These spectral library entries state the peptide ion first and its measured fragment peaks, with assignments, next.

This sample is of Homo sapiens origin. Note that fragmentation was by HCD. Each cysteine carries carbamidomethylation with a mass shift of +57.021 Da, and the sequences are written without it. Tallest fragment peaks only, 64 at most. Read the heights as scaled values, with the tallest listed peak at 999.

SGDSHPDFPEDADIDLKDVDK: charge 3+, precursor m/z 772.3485
843.328/999[b8] 832.441/785[y7] 484.178/677[b5] 456.187/602 129.102/496[y1-H2O]
1370.511/407[b13] 964.508/405 342.129/402[int. PED] 476.234/402[y4] 916.431/374[y16++]
592.730/332[b11++] 717.420/325[y6] 147.113/314[y1] 2241.050/307 577.334/301
945.524/293[y8] 466.171/291[b5-H2O] 604.328/197[y5] 361.207/192[y3] 685.759/187[b13++]
528.192/167[int. PEDAD] 1131.572/164[y10] 1060.558/160[y9] 1069.420/159[b10] 736.861/157[y13++]
1184.447/155[b11] 1371.534/151 1077.594/151 213.087/145[int. PD] 473.268/141[y8++]
571.308/139 1246.614/138[y11] 710.007/135 438.179/134 136.076/133
530.781/131[y9++] 416.723/131[y7++] 718.411/130 1473.679/129 262.140/126[y2]
130.087/119[y1-NH3] 851.438/119 360.155/116[int. PDF] 696.258/114[b7] 810.897/114
470.697/113[b9++] 566.303/113[y10++] 1141.725/112 1663.194/111 1156.515/109
471.192/109 110.072/107[imm H] 227.104/103[int. PE] 530.206/102 572.578/99
344.143/91[int. DID] 458.589/89 458.230/86[y4-H2O] 187.071/82[int. DA] 133.062/82
175.120/80 302.101/77 201.124/72 185.165/71
Certainty: 99%

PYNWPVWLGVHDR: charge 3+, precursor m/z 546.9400
159.092/999[imm W] 583.296/822[y5] 882.461/657[y7] 696.380/557[y6] 169.134/348[int. PV-CO]
175.119/312[y1] 427.204/286[y3] 256.166/252 539.797/246[y9++] 130.066/209
197.129/208[int. PV] 120.082/185 558.203/180 383.209/174[int. WPV] 441.735/170[y7++]
115.088/162 454.974/160 143.082/151 526.277/137[y4] 981.533/133[y8]
744.286/132 110.072/130[imm H] 433.220/127[y7-NH3++] 157.134/127 375.235/126
375.167/117[b3] 1078.588/116[y9] 638.775/113 290.146/76[y2] 214.106/75[y3++]
444.163/70 292.151/69[y5++] 136.076/68[imm Y] 604.269/67 716.285/66
488.320/64 132.081/62 360.196/61 185.129/60 501.746/60
561.264/59 272.176/53 410.179/51[y3-NH3] 327.202/51 488.220/50
751.334/49 129.103/47 640.801/47 1139.080/45 491.264/43[y8++]
870.509/43 731.823/43 159.105/42 233.130/41[a2] 733.330/39
772.432/39 505.999/36 449.203/36 211.144/35 170.061/35
255.148/34 261.124/34[b2] 169.098/34 348.694/33[y6++]
Certainty: 90%

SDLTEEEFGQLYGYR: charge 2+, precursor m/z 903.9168
797.360/999 1261.584/962[y10] 1003.498/926[y8] 856.430/888[y7] 1132.539/639[y9]
129.102/593 395.202/520[y3] 223.107/515 1390.613/508[y11] 1313.673/499
175.118/446[y1] 558.268/445[y4] 341.144/402 251.102/391 225.097/369
380.144/367 399.186/359[b4-H2O] 1491.669/343[y12] 671.350/279[y5] 213.086/276[int. TE-H2O]
203.066/271[b2] 454.227/263 262.150/263 231.097/251[int. TE] 200.139/244
748.837/222 316.149/214[b3] 227.103/213 136.076/209[imm Y] 186.123/209
385.129/198 147.112/197 1496.660/193 215.139/120[int. LT] 197.128/107[int. LT-H2O]
417.197/107[b4] 1312.691/102 229.118/99[int. DL] 228.134/98 689.356/96
985.424/95 226.119/94 244.164/91 1372.609/89[y11-H2O] 799.403/89[y6]
245.074/87 1299.640/84 475.223/83 528.225/82[b5-H2O] 201.123/82[int. DL-CO]
130.086/81 298.138/80[b3-H2O] 407.201/80 155.082/80 360.140/80[int. TEE]
1244.571/77 916.511/75 241.081/75[int. EE-H2O] 1101.612/73 657.262/73
378.173/72[y3-NH3] 259.092/72[int. EE] 398.168/71 191.117/68
Certainty: 90%